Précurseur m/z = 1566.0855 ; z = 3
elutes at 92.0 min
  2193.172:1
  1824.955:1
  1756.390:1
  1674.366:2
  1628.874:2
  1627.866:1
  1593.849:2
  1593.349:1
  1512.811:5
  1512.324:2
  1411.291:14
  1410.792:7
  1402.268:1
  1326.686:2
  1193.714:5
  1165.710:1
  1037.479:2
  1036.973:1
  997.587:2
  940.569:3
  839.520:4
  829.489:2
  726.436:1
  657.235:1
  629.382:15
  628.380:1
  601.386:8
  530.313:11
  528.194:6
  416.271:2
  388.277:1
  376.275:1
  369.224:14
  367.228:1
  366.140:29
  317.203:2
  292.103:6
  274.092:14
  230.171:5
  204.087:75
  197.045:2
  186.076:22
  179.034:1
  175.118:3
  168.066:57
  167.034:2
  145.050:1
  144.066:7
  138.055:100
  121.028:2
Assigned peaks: {"175.12": "y1", "369.22": "y3", "829.49": "y7", "317.20": "b1", "416.27": "b2", "530.31": "b3", "629.38": "b4", "726.44": "b5", "839.52": "b6", "940.57": "b7", "997.59": "b8", "1193.71": "b10", "388.28": "a2", "601.39": "a4", "1165.71": "a10", "138.06": "ox HexNAc fragment", "144.07": "ox HexNAc fragment", "168.07": "ox HexNAc-2H2O", "186.08": "ox HexNAc-H2O", "204.09": "ox HexNAc", "366.14": "ox HexHexNAc", "528.19": "ox Hex2HexNAc", "1410.79": "Y1++", "1512.32": "Y2++", "1593.35": "Y3++", "230.17": "tag ion", "1411.29": "Y1++ 13C", "1593.85": "Y3++ 13C"}
Peptide call: (tmt)-SVNVPITGPVPTSPNVTVFIPPR with an N-glycan of about 2077 Da, composition not settled, taking the precursor as the M+2 isotope peak, probability 90%

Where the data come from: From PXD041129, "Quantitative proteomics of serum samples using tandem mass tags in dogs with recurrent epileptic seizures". Origin (species): Canis lupus. Sample conditions: material: serum. Digestion: trypsin. Data were collected on Q Exactive.